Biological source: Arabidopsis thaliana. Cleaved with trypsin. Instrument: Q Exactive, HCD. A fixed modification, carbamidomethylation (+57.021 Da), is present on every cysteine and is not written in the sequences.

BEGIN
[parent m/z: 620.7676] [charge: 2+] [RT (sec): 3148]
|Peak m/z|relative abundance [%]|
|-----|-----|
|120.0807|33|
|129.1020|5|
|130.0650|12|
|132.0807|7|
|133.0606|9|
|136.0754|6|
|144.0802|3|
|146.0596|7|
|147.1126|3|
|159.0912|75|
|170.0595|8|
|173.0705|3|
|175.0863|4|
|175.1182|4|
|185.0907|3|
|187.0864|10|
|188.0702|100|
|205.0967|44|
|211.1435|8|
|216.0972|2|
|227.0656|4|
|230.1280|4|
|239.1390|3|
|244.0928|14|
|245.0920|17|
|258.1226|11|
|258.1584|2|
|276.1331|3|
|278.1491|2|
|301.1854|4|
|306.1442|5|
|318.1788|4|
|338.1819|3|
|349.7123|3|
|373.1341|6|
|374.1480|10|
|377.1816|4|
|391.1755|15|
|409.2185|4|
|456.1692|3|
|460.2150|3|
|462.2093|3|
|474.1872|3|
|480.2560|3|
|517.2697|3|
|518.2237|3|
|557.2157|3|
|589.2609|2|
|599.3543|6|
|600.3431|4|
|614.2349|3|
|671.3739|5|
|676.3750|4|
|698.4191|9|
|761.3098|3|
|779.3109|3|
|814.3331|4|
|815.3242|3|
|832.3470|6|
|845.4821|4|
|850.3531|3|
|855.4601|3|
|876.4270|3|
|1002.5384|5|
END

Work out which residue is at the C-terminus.
That is tryptophan (W).

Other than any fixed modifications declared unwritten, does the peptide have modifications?
No, nothing to report.

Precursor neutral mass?
The neutral mass is 1239.521 Da, from (m/z − 1.00728) × 2.

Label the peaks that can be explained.
205.0967 y1 +W | 391.1755 y2 +W | 462.2093 y3 +A | 244.0928 b2 +DQ | 373.1341 b3 +E | 474.1872 b4 +T | 779.3109 b7 +TGF | 850.3531 b8 +A | 187.0864 y1-H2O | 227.0656 b2-NH3 | 456.1692 b4-H2O | 557.2157 b5-H2O | 614.2349 b6-H2O | 761.3098 b7-H2O | 832.3470 b8-H2O | 216.0972 a2 | 230.1280 int. AW-CO | 258.1226 int. AW | 276.1331 int. GFA | 306.1442 int. TGF | 377.1816 int. TGFA | 120.0807 immonium F | 159.0912 immonium W

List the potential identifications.
DQETTGFAWW
Conf.: very high, 99%
Next best: n/a

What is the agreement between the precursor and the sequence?
theoretical_mz=620.7671; error=+0.8 ppm.

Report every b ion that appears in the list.
b2, b3, b4, b7 and b8.

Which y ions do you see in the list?
y1, y2 and y3.

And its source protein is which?
Photosystem II CP43 reaction center protein (psbC, P56778), residues 27 to 36.